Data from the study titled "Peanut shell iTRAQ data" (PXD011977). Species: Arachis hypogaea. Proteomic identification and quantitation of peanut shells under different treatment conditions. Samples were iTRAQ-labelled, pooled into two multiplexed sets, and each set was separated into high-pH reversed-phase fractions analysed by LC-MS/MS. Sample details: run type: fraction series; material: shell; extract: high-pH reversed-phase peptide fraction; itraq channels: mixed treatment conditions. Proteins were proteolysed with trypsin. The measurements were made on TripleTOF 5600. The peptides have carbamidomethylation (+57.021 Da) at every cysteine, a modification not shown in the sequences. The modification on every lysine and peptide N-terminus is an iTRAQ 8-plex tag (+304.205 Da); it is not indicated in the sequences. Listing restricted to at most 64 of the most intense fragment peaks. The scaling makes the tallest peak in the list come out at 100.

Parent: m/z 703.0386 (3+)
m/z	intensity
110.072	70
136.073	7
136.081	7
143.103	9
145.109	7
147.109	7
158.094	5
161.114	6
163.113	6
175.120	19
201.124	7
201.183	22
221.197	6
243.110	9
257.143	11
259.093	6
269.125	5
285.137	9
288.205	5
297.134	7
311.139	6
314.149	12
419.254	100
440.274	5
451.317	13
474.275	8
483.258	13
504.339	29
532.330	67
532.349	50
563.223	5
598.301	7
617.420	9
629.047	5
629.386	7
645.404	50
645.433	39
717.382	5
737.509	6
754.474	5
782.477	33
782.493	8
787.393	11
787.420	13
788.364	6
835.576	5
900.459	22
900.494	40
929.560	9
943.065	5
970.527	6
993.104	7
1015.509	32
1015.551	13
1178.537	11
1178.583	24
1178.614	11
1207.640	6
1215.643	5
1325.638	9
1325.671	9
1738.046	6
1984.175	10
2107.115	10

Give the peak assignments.
- 175.120: y_1
- 474.275: y_4
- 787.393: y_7
- 900.494: y_8
- 1015.509: y_9
- 1178.583: y_10
- 1325.638: y_11
- 419.254: b_1
- 532.330: b_2
- 645.433: b_3
- 782.477: b_4
- 929.560: b_5
- 1207.640: b_7
- 158.094: y_1-NH3
- 504.339: a_2
- 617.420: a_3
- 2107.115: precursor
- 243.110: int NQ
- 285.137: int HF
- 311.139: int FY
- 563.223: int HFYN(deam)
- 110.072: Imm-H
- 136.073: Imm-Y

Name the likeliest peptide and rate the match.
NIIHFYN(deam)LANQAVER
Probability: 99%

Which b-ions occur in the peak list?
b1, b2, b3, b4, b5 and b7.